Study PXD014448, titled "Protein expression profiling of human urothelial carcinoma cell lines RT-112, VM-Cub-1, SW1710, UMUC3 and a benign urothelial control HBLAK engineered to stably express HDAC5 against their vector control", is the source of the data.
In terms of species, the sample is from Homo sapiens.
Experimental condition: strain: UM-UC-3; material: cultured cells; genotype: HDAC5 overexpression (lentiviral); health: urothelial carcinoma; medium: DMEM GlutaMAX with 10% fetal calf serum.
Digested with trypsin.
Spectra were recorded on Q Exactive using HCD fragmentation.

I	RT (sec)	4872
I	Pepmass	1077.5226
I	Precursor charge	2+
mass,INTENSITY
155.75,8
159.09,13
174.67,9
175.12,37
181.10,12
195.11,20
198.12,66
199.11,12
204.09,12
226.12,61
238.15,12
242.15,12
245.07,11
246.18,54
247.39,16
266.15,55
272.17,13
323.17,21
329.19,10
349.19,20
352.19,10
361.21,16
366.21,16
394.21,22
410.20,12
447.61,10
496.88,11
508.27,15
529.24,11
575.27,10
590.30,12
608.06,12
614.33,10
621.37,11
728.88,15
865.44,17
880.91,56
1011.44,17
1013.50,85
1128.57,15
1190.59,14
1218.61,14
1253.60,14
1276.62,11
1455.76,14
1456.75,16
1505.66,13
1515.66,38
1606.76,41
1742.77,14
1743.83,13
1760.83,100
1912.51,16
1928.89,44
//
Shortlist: {"[+57.0215]-APPAPGPASGGSGEVDELFDVK": 0.40}
Measured neutral mass: 2153.031 Da
Marked peaks:
195.11: int(PP)
198.12: a2
226.12: b2
245.07: int(DE)
246.18: y2
266.15: int(PPA)
323.17: b3
361.21: y3
366.21: a4
394.21: b4
410.20: int(PGPAS)
508.27: y4
621.37: y5
865.44: y7
880.91: y18++
1013.50: y21++
1276.62: y12-H2O
1515.66: b17-H2O
1606.76: y16
1743.83: y18-NH3
1760.83: y18
1928.89: y20